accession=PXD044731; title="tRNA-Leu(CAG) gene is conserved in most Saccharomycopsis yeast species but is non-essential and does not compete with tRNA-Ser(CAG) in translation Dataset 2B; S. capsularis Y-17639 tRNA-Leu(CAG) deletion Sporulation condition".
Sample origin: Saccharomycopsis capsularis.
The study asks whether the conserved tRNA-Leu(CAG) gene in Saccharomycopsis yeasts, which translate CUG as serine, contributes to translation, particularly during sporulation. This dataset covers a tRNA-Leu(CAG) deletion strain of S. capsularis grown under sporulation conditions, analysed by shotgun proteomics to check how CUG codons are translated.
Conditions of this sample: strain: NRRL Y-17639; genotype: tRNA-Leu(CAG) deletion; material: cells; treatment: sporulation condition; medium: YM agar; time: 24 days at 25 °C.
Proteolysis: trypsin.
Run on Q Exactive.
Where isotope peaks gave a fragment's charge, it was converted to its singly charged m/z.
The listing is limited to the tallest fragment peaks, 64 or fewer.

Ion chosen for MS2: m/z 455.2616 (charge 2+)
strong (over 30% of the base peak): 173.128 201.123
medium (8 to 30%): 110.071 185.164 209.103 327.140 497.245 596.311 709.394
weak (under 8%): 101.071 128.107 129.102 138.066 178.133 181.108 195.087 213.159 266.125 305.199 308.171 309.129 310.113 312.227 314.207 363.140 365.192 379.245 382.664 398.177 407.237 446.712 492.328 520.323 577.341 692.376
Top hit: TVLVVAHGN (very strong)
Chemical formula: C40H68N12O12; Calculated monoisotopic mass: 908.5080 Da; Bond coverage: 5 of 8; Protein match: phosphoglycerate mutase (2,3-diphosphoglycerate-dependent) (DASC09_027150, A0AAV5QM16); Position in protein: 177-185; Neutral mass: 908.509 Da; Residues whose order the peaks leave open: T1-V2, H7-N9
Matched peaks: y3 = 327.140; y4 = 398.177; y5 = 497.245; y6 = 596.311; y7 = 709.394; b2 = 201.123; b3 = 314.207; y3-H2O = 309.129; y3-NH3 = 310.113; y7-NH3 = 692.376; a2 = 173.128; AH-CO internal = 181.108; VL-CO internal = 185.164; HG internal = 195.087; AH internal = 209.103; VL internal = 213.159; AHG internal = 266.125; VAH internal = 308.171; VLV internal = 312.227; VAHG internal = 365.192; VVAH internal = 407.237; H immonium = 110.071